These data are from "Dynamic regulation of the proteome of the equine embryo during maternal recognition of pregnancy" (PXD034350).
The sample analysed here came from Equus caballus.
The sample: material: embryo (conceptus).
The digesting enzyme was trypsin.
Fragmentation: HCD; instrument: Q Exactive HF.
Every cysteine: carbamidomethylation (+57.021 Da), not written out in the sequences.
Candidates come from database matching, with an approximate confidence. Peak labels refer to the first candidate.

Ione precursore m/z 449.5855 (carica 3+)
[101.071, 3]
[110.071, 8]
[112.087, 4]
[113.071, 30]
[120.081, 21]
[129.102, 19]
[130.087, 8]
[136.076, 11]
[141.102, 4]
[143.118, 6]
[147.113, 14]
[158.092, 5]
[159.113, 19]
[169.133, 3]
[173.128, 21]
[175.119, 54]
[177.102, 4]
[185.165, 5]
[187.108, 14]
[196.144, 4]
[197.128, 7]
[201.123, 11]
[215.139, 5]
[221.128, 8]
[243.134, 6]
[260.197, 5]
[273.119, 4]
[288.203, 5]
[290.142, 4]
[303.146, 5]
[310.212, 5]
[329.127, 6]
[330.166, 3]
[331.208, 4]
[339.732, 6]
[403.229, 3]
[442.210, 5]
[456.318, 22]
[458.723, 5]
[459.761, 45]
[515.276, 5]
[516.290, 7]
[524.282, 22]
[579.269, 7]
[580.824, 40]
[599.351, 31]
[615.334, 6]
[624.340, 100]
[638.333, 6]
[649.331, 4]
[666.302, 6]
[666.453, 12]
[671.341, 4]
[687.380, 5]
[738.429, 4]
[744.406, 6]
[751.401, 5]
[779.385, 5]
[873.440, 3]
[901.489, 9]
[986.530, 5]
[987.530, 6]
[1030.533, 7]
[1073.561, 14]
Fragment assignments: 175.119 (y1), 403.229 (y3), 599.351 (y5), 459.761 (y7^2), 524.282 (y8^2), 580.824 (y9^2), 624.340 (y10^2), 187.108 (b2), 158.092 (y1-NH3), 273.119 (y2-NH3), 738.429 (y6-NH3), 901.489 (y7-NH3), 1030.533 (y8-NH3), 515.276 (y8-H2O^2), 615.334 (y10-H2O^2), 159.113 (a2), 169.133 (internal PV-CO), 173.128 (internal SL-CO), 197.128 (internal PV), 201.123 (internal SL), 215.139 (internal LE-CO), 243.134 (internal LE), 310.212 (internal PVI), 330.166 (internal SLE), 516.290 (internal YRPV), 112.087 (imm R-NH3), 136.076 (imm Y)
Best hit: VSLEYRPVIDR (very high)
Theoretical neutral mass: 1345.7354 Da
Error: -0.5 ppm
Intensity explained: 61%
Bonds covered: 7 of 10
Measured neutral mass: 1345.735 Da